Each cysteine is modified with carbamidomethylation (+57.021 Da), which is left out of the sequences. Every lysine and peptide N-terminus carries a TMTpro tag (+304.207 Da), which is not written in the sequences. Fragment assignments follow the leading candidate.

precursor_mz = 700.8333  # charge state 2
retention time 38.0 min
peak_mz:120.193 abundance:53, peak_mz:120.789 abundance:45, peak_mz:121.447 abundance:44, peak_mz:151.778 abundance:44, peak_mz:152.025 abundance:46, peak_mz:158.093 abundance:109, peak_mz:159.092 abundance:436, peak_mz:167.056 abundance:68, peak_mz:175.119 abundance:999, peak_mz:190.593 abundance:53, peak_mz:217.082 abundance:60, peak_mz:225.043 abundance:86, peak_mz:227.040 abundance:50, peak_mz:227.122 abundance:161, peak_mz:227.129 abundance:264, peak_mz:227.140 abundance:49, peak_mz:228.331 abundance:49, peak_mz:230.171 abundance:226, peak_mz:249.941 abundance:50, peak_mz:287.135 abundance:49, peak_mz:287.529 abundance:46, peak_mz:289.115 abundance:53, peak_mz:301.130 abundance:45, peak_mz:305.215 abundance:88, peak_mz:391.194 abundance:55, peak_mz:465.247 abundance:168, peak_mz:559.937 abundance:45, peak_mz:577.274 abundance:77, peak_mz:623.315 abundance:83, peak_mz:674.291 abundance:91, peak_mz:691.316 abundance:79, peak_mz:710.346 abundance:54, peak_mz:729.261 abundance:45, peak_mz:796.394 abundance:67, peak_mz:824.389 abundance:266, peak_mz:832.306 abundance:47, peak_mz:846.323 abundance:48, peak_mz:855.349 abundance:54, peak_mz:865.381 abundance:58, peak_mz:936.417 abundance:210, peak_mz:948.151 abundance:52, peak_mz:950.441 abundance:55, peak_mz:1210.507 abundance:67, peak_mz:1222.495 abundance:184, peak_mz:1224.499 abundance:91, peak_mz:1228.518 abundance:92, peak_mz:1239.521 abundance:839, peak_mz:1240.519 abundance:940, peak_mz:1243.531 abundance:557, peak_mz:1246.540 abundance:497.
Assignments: y1 +R = 175.12, y3 +SE = 391.19, y4 +W = 577.27, y5 +N = 691.32, y7 +SS = 865.38, y8 +A = 936.42, b1 +C = 465.25, b3 +AS = 623.32, b4 +S = 710.35, b5 +N = 824.39, y1-17 = 158.09, y2-17 = 287.14, y5-17 = 674.29, a5 = 796.39, internal SSN = 289.12, imm(W) = 159.09, tag ion = 305.22
Top hit: CASSNWSER
Match probability: 99%
Competing matches: none
Mods: only the fixed ones
Calculated monoisotopic mass: 1399.6475 Da
Error: +3.2 ppm
Intensity explained: 37%
Bonds covered: 7 of 8
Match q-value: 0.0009
Order not shown by the fragments: S7-E8

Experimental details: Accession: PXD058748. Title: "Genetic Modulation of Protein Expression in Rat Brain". The sample comes from Rattus norvegicus. Experimental condition: material: whole brain. Enzyme: trypsin. These are HCD spectra acquired on Orbitrap Fusion.